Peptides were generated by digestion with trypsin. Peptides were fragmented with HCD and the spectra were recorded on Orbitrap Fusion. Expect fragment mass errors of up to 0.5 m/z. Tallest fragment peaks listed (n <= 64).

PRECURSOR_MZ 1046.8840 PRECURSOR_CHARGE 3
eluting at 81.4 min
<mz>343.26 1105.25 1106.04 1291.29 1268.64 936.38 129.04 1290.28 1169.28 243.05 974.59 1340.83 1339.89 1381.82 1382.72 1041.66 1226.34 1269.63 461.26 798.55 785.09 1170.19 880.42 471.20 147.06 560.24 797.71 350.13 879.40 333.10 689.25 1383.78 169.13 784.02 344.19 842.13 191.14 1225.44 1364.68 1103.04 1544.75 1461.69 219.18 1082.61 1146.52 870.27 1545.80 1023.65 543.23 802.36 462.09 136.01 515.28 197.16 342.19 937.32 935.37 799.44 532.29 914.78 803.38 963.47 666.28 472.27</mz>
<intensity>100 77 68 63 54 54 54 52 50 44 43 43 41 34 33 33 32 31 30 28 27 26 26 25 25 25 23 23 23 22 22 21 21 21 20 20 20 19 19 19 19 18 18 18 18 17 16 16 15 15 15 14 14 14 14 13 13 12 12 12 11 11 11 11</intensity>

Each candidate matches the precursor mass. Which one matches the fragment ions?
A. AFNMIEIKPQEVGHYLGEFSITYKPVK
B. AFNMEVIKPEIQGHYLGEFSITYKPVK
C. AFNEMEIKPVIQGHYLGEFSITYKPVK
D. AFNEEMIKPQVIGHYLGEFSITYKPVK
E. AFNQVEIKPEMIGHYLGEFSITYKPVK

AFNQVEIKPEMIGHYLGEFSITYKPVK (E). Matched fragment ions of the b and y series: 16 for A, 17 for B, 18 for C, 18 for D and 25 for E.

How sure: 0.99
Marked peaks: y1-H2O (129.04), imm(Y) (136.01), y1 (147.06), a2 (191.14), b2 (219.18), b3 (333.10), y3 (343.26), b4 (461.26), y4 (471.20), y4 M+1 (472.27), a5 or b14³⁺ (532.29), b5-NH3 (543.23), b5 (560.24), b6 (689.25), b14²⁺ (797.71), b7 (802.36), b15²⁺ (879.40), y24³⁺ or b16²⁺ (936.38), y25³⁺ (974.59), y9 (1082.61), b19²⁺ (1103.04), y19²⁺ (1105.25), b20²⁺ (1146.52), y20²⁺ (1169.28), y11 (1268.64), y11 M+1 (1269.63), y22²⁺ (1290.28), y23²⁺ (1339.89), y12-NH3 (1364.68), y12 (1381.82), y12 M+1 (1382.72), y13 (1544.75), y13 M+1 (1545.80)